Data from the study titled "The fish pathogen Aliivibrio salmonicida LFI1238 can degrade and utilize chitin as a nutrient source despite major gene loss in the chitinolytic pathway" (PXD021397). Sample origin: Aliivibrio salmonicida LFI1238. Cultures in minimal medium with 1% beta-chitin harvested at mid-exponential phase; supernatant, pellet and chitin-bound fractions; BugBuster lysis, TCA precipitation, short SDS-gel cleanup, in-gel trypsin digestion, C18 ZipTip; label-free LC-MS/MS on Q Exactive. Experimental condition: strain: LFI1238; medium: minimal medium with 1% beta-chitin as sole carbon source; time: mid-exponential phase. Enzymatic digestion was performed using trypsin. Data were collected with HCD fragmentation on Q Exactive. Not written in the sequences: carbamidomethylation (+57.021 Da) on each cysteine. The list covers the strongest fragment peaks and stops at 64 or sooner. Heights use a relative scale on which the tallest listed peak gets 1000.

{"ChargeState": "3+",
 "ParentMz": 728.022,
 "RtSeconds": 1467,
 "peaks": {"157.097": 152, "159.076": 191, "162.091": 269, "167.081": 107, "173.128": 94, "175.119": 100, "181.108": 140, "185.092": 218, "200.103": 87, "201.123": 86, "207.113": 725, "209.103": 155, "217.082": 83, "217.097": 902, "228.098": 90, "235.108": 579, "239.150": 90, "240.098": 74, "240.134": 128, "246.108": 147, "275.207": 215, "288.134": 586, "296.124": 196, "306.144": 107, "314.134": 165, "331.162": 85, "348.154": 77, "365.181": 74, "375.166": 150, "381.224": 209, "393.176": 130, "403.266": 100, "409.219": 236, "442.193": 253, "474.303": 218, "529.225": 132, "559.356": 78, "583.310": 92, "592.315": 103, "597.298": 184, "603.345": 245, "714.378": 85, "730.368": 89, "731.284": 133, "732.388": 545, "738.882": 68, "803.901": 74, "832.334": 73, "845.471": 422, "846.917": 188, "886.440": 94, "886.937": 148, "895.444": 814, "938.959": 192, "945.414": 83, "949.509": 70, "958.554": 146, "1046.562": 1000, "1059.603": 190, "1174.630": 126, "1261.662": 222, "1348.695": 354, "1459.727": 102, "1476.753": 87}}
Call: FSASPSEQSSDTLIEEAQKK
ID confidence: high
Elemental formula: C92H148N24O37
Monoisotopic mass: 2181.0437 Da
Matched intensity: 73%
Bond coverage: 16 of 19
From protein: Outer membrane protein TolC (tolC, B6ELZ6)
Taxon: Aliivibrio salmonicida
Residues whose order the peaks leave open: F1-S2, S6-E7
Ion assignments:
y2+ 275.207
y3+ 403.266
y4+ 474.303
y5+ 603.345
y6+ 732.388
y7+ 845.471
y8+ 958.554
y9+ 1059.603
y10+ 1174.630
y11+ 1261.662
y12+ 1348.695
y13+ 1476.753
y13++ 738.882
y15++ 846.917
y16++ 895.444
y17++ 938.959
b2+ 235.108
b3+ 306.144
b4+ 393.176
y6-H2O+ 714.378
y13-NH3+ 1459.727
y13-NH3++ 730.368
y16-H2O++ 886.440
y16-NH3++ 886.937
b2-H2O+ 217.097
b3-H2O+ 288.134
b4-H2O+ 375.166
a2+ 207.113
a4+ 365.181
internal SP-CO 157.097
internal SA 159.076
internal SP-H2O 167.081
internal SP 185.092
internal AQ 200.103
internal SE 217.082
internal SAS-H2O 228.098
internal SAS 246.108
internal PSE-H2O 296.124
internal PSE 314.134
internal PSEQ 442.193
internal PSEQS 529.225
Apparently also in the isolation window: TVAHPNFEGTLIR (2+), giving y1+ 175.119, b2+ 201.123, b4+ 409.219, y5+ 559.356, y8+ 949.509, y9+ 1046.562